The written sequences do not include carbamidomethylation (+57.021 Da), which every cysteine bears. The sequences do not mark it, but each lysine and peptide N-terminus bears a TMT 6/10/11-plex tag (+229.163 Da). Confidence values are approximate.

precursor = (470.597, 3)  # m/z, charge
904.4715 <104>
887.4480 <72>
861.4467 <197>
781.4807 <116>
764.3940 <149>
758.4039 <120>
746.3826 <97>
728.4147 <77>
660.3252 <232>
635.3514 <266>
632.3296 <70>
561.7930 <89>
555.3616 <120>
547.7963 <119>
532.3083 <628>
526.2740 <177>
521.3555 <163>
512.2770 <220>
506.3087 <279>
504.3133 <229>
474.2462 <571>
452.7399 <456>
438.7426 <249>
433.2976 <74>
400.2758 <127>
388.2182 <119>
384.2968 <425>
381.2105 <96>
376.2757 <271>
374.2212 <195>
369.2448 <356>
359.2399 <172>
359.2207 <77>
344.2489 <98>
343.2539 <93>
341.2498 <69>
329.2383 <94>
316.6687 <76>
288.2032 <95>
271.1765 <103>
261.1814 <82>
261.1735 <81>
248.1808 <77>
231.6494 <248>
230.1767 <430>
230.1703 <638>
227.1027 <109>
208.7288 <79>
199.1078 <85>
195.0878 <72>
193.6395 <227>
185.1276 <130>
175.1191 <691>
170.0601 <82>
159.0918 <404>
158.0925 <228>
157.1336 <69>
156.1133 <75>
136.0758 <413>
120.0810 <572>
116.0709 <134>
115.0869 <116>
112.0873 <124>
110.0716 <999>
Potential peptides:
- RYPEEFALR, probability 99%
Modified residues: only the fixed ones
Molecular formula: C62[13C]4H101N16[15N]O17
Calculated mass: 1408.7666 Da
Share of listed intensity explained: 45%
Backbone bonds with an ion: 8 of 8
Protein match: 6-phosphofructo-2-kinase/fructose-2,6-bisphosphatase 2 (PFKFB2, O60825)
Protein's organism: Homo sapiens
Observed mass: 1408.769 Da
Peak identities:
ion	m/z
imm. R-17	112.0873
imm. F	120.0810
imm. Y	136.0758
y1-17	158.0925
y1	175.1191
b1^2+	193.6395
intact tag	230.1703
y2-17	271.1765
y2	288.2032
y3	359.2399
b4^2+	388.2182
b5^2+	452.7399
y4	506.3087
b6^2+	526.2740
b2-17	532.3083
b7^2+	561.7930
y5	635.3514
y6-18	746.3826
b4-17	758.4039
y6	764.3940
y7	861.4467
b5-17	887.4480
b5	904.4715

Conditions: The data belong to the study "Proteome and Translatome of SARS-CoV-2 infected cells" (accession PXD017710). Source species: Homo sapiens. Experimental condition: run type: fraction series; material: cells; fraction: 4. The protein sample was treated with trypsin for digestion. Recorded with HCD fragmentation (instrument: Q Exactive HF).